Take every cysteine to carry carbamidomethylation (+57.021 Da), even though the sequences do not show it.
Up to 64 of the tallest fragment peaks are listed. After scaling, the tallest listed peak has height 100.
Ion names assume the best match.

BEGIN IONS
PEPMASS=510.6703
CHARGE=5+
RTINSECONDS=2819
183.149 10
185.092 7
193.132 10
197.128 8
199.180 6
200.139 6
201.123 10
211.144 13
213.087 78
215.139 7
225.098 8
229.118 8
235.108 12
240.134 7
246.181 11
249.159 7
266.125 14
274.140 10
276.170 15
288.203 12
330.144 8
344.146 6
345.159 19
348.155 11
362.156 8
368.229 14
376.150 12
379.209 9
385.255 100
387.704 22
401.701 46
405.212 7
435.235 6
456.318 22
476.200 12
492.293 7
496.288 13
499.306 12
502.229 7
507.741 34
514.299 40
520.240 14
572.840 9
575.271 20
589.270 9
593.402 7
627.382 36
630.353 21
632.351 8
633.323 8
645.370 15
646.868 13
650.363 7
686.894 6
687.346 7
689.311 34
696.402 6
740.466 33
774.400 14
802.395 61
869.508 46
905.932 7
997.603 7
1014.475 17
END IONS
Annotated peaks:
mz,ion
288.203,y2
385.255,y3
193.132,y3^2+
514.299,y4
627.382,y5
740.466,y6
869.508,y7
997.603,y8
499.306,y8^2+
572.840,y9^2+
630.353,y10^2+
686.894,y11^2+
225.098,b2
362.156,b3
476.200,b4
575.271,b5
689.311,b7
345.159,b7^2+
802.395,b8
401.701,b8^2+
1014.475,b10
507.741,b10^2+
589.270,b11^2+
368.229,y3-NH3
496.288,y4-H2O
344.146,b3-H2O
774.400,a8
183.149,int LP-CO
185.092,int PD-CO
201.123,int ID-CO
211.144,int LP
213.087,int PD
229.118,int ID
276.170,int FK
376.150,int PDY
405.212,int FKE
520.240,int DFKE
Peptide: SHHNVGGLPDYIDFKEIIEPLR (0.99)
Monoisotopic mass: 2548.3074 Da; Explained intensity: 76%; Protein's organism: Acetivibrio thermocellus; Precursor neutral mass: 2548.315 Da; Order taken from the database: S1-H2, P9-D10, L21-R22

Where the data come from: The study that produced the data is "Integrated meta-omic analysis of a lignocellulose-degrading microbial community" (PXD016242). The sample: organism: SEM1b microbial consortium (Ruminiclostridium thermocellum, Coprothermobacter proteolyticus, Methanothermobacter thermautotrophicus and others); material: cells from culture; medium: spruce cellulose medium; time: 23 h. Protease: trypsin. Fragmentation by HCD; spectra measured on Q Exactive.